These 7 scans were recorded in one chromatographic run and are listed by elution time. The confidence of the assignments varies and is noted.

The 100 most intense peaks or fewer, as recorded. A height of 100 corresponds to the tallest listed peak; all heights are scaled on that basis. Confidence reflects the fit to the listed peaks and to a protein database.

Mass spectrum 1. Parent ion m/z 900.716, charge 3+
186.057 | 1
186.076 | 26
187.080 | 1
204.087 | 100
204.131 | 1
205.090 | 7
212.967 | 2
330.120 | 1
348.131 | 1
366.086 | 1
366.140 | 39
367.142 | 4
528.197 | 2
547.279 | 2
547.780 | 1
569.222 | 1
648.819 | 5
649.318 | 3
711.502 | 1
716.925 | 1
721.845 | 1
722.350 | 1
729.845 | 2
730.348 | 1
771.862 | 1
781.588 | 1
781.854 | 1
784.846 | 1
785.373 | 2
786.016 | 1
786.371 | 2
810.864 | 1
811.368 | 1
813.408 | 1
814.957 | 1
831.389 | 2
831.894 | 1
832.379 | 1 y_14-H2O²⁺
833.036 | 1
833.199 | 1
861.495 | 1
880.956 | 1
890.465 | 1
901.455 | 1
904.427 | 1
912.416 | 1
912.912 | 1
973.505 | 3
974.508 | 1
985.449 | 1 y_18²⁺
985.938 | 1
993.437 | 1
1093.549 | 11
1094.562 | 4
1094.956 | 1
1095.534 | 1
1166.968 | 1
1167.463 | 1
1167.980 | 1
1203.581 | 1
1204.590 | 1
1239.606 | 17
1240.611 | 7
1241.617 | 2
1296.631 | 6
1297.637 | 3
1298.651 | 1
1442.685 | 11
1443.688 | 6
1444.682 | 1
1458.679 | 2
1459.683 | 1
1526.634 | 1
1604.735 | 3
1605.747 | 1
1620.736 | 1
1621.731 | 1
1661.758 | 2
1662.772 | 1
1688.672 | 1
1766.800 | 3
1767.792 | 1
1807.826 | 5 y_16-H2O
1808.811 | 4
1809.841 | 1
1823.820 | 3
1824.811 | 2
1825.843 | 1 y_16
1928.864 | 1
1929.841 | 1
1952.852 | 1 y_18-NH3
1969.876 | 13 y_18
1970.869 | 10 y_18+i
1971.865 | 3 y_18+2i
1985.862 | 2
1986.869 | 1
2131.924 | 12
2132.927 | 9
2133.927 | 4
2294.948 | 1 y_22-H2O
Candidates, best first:
  QEEGNGDSGGSFQNGHAQLM(ox)TDFEK picked at isotope +1 (tentative, 40%)
  none of these (tentative, 60%)

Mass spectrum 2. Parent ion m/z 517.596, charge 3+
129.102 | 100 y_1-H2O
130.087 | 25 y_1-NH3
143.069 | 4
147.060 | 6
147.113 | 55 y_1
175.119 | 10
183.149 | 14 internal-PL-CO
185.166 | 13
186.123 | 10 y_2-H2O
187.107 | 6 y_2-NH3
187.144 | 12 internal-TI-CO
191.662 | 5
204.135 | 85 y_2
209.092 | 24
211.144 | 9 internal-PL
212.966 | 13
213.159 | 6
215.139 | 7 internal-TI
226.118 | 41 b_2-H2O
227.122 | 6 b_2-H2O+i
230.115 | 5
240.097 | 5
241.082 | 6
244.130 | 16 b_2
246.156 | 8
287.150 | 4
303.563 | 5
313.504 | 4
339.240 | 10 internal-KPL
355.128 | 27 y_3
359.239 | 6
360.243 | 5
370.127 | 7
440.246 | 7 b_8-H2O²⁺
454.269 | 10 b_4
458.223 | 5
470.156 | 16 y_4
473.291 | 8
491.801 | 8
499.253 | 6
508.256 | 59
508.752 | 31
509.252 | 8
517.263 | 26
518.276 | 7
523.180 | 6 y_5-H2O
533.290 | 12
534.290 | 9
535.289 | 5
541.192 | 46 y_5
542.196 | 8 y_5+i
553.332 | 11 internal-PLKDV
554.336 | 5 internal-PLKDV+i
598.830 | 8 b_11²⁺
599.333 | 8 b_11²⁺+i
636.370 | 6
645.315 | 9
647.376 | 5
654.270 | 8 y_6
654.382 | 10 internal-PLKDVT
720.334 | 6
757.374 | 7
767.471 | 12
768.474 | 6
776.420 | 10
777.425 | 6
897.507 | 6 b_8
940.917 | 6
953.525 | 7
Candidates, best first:
  DKPLKDVTIADC(triox)GK (good, 90%)
Order taken from the database: D1-K2, P3-L4, K5-T8

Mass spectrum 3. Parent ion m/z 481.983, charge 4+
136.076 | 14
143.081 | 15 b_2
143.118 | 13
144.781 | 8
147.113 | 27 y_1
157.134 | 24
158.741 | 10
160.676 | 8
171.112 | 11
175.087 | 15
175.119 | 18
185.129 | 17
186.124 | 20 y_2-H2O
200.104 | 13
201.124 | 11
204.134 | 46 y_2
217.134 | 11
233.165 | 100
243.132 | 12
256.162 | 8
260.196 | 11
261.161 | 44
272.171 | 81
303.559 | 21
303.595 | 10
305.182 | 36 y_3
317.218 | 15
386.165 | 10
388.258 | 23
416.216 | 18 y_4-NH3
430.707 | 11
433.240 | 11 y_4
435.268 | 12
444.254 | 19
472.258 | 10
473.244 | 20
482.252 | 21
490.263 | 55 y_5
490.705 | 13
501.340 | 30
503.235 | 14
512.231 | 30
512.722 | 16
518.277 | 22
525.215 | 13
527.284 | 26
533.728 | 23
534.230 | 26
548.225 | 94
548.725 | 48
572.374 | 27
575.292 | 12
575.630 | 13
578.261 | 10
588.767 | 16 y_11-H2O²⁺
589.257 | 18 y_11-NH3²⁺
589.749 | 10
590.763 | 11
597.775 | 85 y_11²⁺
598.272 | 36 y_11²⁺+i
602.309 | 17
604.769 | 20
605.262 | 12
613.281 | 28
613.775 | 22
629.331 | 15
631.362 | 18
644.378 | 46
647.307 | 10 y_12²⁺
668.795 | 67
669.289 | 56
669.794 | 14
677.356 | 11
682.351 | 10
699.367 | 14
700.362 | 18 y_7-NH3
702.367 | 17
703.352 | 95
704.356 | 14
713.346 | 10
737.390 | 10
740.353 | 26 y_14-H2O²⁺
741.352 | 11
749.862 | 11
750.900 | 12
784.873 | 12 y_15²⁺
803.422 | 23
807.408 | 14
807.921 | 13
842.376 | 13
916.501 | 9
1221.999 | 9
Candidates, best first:
  AAVDAGFVPNDLQVGQTGK + a calcium ion in place of two protons (+37.947 Da) (site open) (good, 90%)
Protein: Electron transfer flavoprotein subunit alpha (ETFA, F1MWR3) | Protein's organism: Bos taurus

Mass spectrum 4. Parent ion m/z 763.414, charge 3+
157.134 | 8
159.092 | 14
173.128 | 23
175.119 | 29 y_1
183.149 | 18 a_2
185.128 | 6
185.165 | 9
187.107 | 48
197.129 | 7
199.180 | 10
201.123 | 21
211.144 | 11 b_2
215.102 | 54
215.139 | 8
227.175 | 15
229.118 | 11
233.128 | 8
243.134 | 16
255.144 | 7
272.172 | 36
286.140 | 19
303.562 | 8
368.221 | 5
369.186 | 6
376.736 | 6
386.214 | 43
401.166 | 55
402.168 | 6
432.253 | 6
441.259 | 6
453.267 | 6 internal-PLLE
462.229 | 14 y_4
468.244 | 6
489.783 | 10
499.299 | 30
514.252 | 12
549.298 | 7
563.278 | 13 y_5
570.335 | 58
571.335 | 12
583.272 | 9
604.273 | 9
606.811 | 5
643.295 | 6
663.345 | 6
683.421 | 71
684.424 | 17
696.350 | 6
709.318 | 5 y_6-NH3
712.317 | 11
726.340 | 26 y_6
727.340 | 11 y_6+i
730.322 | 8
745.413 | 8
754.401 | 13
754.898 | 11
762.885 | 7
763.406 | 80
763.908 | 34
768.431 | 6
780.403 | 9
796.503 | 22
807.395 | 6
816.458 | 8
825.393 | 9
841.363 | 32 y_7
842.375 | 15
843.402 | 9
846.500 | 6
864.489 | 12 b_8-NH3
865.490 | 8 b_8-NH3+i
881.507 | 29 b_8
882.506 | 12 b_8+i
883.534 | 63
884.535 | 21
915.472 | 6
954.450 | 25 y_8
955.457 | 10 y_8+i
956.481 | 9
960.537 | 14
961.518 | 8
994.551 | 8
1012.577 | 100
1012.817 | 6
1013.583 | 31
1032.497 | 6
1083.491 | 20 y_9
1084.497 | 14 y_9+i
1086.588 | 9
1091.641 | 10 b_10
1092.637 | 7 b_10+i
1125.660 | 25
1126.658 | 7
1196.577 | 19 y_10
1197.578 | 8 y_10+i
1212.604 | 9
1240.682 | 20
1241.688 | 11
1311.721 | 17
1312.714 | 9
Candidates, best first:
  IPTLLNTQPLLELDYTATDR picked at isotope +1 (firm, 99%)
Protein: Fatty acid synthase (FASN, Q71SP7) | Protein's organism: Bos taurus | Order taken from the database: I1-P2, T3-Q8, P9-L10, A17-D19

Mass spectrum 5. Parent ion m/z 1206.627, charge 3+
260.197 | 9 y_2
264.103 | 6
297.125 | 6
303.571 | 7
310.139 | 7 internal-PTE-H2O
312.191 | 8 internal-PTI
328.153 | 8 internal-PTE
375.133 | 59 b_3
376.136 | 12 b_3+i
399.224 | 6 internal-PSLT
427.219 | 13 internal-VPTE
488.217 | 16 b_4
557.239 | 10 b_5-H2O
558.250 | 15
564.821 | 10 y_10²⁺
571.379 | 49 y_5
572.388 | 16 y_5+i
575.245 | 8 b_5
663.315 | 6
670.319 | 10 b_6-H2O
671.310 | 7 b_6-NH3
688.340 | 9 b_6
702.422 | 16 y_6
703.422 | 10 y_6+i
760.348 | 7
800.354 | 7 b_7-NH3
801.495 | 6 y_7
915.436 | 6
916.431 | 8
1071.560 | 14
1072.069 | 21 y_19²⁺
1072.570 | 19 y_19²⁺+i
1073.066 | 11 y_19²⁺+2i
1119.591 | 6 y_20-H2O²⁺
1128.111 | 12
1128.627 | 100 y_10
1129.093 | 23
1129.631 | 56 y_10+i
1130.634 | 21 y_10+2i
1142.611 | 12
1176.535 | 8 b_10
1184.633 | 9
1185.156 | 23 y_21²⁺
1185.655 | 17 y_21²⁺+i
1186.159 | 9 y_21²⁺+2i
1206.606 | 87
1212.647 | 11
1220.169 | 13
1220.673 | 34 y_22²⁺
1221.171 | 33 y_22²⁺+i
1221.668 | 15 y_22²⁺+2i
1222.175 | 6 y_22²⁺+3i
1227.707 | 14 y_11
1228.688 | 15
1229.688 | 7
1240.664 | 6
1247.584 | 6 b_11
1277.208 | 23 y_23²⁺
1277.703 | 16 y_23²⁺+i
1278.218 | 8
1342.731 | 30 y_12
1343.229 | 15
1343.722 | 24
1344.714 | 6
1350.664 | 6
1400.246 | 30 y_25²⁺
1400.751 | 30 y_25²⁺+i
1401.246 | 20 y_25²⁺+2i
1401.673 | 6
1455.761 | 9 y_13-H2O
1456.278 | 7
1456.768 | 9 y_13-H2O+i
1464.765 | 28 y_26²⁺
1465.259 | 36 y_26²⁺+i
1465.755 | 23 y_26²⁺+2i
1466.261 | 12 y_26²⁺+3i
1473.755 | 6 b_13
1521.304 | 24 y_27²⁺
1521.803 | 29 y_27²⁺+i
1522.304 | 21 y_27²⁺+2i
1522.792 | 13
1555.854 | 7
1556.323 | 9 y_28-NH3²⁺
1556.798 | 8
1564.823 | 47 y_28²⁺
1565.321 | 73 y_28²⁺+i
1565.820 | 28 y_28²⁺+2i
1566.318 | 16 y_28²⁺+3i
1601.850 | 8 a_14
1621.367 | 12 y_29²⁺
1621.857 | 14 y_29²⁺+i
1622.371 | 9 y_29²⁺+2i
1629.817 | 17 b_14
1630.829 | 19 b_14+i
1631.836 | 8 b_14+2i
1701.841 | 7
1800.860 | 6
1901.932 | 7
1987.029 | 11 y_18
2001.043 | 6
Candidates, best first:
  MDQLSLEDMLAILRPSLTN(deam)MDVPTEVMPTIIK picked at isotope +2 (good, 90%)
Protein: Carboxylic ester hydrolase (CES3, F1MI11) | Protein's organism: Bos taurus | Order taken from the database: M1-Q3, D8-M9, P15-M20, P23-E25, P28-I30, I31-K32

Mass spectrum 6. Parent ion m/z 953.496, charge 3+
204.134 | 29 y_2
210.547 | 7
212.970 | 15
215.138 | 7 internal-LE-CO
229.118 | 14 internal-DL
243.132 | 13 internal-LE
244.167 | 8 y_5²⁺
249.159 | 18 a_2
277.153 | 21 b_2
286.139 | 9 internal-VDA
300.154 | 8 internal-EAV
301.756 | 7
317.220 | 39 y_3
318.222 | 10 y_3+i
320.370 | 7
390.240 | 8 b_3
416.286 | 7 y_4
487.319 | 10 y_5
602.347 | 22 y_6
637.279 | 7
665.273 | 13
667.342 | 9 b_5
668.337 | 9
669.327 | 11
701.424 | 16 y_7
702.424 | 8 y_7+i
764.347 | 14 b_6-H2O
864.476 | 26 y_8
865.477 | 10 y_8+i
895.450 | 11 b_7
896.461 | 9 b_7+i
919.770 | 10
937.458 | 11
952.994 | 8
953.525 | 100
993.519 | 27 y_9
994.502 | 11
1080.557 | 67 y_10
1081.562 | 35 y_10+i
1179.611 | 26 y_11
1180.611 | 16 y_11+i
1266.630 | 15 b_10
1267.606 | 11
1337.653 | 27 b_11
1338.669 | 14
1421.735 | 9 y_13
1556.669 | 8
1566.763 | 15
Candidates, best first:
  LYLNYDLLEEAVELVSEYVDAVLGK picked at isotope +1 (firm, 99%)
Protein: Nucleoporin 160 (NUP160, F1MZR0) | Protein's organism: Bos taurus | Order taken from the database: L1-Y2, N4-Y5, D6-L7, L8-E10, E13-L14, G24-K25

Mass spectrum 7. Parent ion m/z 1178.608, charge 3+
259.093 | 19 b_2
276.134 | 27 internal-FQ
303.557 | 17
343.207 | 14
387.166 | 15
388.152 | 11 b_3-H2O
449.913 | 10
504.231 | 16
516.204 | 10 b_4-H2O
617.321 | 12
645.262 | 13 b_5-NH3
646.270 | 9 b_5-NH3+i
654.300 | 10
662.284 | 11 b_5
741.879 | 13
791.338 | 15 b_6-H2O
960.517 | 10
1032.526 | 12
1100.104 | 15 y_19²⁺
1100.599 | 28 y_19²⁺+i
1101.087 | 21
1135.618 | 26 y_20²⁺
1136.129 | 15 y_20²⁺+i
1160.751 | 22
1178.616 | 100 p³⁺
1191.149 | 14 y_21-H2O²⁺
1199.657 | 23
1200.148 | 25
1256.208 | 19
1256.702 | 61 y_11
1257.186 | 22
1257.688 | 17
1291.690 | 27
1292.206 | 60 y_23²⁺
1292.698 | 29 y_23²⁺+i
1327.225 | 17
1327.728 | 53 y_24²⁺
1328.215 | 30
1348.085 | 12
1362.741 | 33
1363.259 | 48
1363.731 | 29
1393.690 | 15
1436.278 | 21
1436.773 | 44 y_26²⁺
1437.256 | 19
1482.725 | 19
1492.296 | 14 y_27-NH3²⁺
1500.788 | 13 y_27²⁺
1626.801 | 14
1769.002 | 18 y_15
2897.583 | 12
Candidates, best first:
  EEFQQFAAALQ(deam)AGMEIGWLRPVIGPQYLLEK (speculative, 35%)
  none of these (fair, 65%)

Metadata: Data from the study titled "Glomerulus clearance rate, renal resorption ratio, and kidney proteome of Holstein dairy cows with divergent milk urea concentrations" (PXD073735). Material from Bos taurus was analysed. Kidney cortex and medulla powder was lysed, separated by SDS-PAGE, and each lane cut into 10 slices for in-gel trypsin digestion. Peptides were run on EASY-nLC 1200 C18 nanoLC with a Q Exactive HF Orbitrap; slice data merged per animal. Sample conditions: strain: German Holstein; material: kidney cortex and medulla; medium: total mixed ration, 15% crude protein. Proteins were cut into peptides with trypsin. The instrument was Q Exactive HF.